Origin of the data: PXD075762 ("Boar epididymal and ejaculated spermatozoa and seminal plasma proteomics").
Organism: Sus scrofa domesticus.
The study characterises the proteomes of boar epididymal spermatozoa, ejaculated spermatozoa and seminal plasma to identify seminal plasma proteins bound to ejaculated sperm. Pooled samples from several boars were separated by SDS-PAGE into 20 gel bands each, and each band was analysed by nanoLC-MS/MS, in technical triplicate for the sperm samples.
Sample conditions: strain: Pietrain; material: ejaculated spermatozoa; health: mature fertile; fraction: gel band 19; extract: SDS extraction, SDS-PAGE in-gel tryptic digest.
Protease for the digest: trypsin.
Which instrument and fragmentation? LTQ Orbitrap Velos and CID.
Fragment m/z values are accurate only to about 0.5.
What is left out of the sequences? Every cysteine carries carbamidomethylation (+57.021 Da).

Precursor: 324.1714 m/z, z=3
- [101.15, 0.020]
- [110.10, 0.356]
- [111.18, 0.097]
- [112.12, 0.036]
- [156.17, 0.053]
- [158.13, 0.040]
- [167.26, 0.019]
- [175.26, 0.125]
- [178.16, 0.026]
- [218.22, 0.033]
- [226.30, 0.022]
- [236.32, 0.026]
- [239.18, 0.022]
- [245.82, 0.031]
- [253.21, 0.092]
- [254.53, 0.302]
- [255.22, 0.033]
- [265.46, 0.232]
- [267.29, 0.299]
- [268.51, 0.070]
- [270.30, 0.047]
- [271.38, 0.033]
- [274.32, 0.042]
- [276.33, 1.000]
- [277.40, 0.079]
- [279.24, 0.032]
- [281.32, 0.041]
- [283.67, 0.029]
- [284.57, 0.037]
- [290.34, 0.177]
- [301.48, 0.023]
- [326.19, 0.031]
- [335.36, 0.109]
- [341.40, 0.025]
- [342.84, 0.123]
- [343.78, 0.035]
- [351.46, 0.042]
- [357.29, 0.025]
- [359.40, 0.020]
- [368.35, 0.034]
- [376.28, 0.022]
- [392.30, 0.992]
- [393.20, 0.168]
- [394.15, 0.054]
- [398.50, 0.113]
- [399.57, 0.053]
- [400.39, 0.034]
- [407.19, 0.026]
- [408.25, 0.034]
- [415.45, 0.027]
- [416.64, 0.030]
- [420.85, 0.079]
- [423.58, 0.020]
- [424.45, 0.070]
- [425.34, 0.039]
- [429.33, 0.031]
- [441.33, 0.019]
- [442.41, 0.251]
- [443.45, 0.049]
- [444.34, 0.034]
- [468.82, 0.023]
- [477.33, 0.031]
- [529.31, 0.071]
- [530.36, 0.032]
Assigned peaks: 175.26: y1 +R, 335.36: y2 +C, 392.30: y3 +G, 529.31: y4 +H, 265.46: y4²⁺, 270.30: b2 +LR, 341.40: b3 +A, 442.41: b4 +T, 290.34: b5²⁺ +H, 253.21: b2-NH3, 110.10: immonium H, 393.20: y3 iso1, 443.45: b4 iso1, 530.36: y4 iso1
Peptide candidates:
#1 LRATHGCR (prob. 0.99)
Modifications: only the fixed ones
Chemical formula: C38H67N17O11S
Share of listed intensity explained: 44%
Backbone bonds with an ion: 6 of 7
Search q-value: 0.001